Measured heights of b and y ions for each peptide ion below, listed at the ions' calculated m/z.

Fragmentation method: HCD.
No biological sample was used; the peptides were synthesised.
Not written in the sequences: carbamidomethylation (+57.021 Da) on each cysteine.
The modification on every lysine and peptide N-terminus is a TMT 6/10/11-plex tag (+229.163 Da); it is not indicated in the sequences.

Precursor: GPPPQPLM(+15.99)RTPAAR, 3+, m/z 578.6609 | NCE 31
175.119	100	y1
287.192	67	b1
384.244	67	b2
414.246	33	y4
706.409	100	b5
780.432	33	b13^2+

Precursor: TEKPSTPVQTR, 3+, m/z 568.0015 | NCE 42
175.119	100	y1
276.167	13	y2
331.218	21	b1
404.225	11	y3
409.263	51	b3^2+
460.260	42	b2
501.305	27	b5^2+
551.829	89	b6^2+
600.346	56	y5
621.872	28	y9^2+
649.890	47	b8^2+
686.393	22	y10^2+
701.394	10	y6
713.919	17	b9^2+
788.426	12	y7
885.479	76	y8

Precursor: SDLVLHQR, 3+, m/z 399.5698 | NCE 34
175.119	18	y1
220.622	29	y3^2+
277.164	10	y4^2+
303.178	23	y2
317.202	3	b1
326.698	1	y5^2+
432.229	100	b2
440.236	58	y3
545.313	89	b3
553.320	55	y4
644.382	38	b4
652.389	7	y5
757.466	6	b5

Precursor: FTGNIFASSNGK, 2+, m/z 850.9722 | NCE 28
376.276	29	y1
377.239	91	b1
433.297	43	y2
478.286	47	b2
535.308	22	b3
547.340	24	y3
634.372	37	y4
649.351	58	b4
662.857	5	y11^2+
721.404	67	y5
762.435	96	b5
792.441	75	y6
909.503	57	b6
939.510	100	y7
980.540	43	b7
1052.594	22	y8
1067.572	16	b8
1154.604	9	b9
1166.637	10	y9
1223.658	27	y10
1268.647	13	b10
1324.706	40	y11

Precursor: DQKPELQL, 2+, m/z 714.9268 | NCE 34
132.102	2	y1
260.160	6	y2
345.197	48	b1
373.245	2	y3
464.287	7	b4^2+
473.256	14	b2
528.808	100	b5^2+
585.350	46	b6^2+
599.340	9	y5
649.379	51	b7^2+
830.514	7	b3
956.598	3	y6
1056.609	4	b5
1084.656	4	y7
1169.693	2	b6

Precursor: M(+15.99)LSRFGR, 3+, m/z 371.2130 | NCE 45
175.119	83	y1
232.140	69	y2
268.159	53	y4^2+
311.675	26	y5^2+
368.217	15	y6^2+
377.206	14	b1
379.209	100	y3
490.290	1	b2
577.322	3	b3
622.342	2	y5
735.426	3	y6

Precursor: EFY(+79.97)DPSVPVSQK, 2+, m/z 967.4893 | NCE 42
359.213	100	b1
376.276	52	y1
504.334	18	y2
506.281	37	b2
591.366	44	y3
690.435	5	y4
749.311	19	b3
787.488	68	y5
864.338	72	b4
886.556	5	y6
961.391	3	b5
973.588	1	y7
1048.423	5	b6
1070.641	13	y8
1147.491	2	b7

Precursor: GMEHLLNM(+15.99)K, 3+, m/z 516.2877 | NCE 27
319.181	13	y3^2+
342.670	100	b4^2+
375.723	10	y4^2+
376.276	35	y1
399.212	91	b5^2+
432.265	10	y5^2+
455.755	34	b6^2+
500.794	2	y6^2+
512.776	23	b7^2+
523.311	15	y2
547.275	17	b3
586.294	6	b8^2+
637.354	44	y3
684.334	37	b4
750.438	23	y4
797.418	8	b5
863.522	2	y5
910.502	3	b6

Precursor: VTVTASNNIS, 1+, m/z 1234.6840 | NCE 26
329.239	12	b1
430.286	10	b2
529.355	26	b3
630.402	30	b4
701.440	40	b5
706.337	2	y7
788.472	22	b6
902.514	21	b7
1016.557	64	b8
1129.641	100	b9

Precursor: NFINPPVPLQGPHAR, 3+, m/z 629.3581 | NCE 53
175.119	13	y1
246.156	6	y2
344.213	84	b1
383.215	2	y3
480.268	5	y4
491.282	100	b2
537.289	9	y5
604.366	39	b3
665.348	6	y6
718.409	47	b4
778.432	4	y7
815.461	2	b5
875.485	15	y8
974.553	1	y9
1071.606	2	y10

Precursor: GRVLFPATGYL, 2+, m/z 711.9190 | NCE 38
132.102	10	y1
287.192	1	b1
295.165	38	y2
352.187	3	y3
401.760	28	b5^2+
443.293	10	b2
450.287	39	b6^2+
453.234	4	y4
485.805	38	b7^2+
536.329	35	b8^2+
542.361	5	b3
564.840	100	b9^2+
621.324	15	y6
646.372	27	b10^2+
768.393	3	y7
802.514	27	b5
899.566	3	b6
970.604	13	b7
1071.651	6	b8
1128.673	30	b9
1291.736	2	b10

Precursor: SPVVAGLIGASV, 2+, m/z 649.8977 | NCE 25
118.086	2	y1
205.118	38	y2
276.155	6	y3
317.202	3	b1
333.177	12	y4
446.261	18	y5
513.323	47	b3
612.392	17	b4
683.429	15	b5
740.450	82	b6
853.534	100	b7
966.619	44	b8
1023.640	17	b9
1094.677	11	b10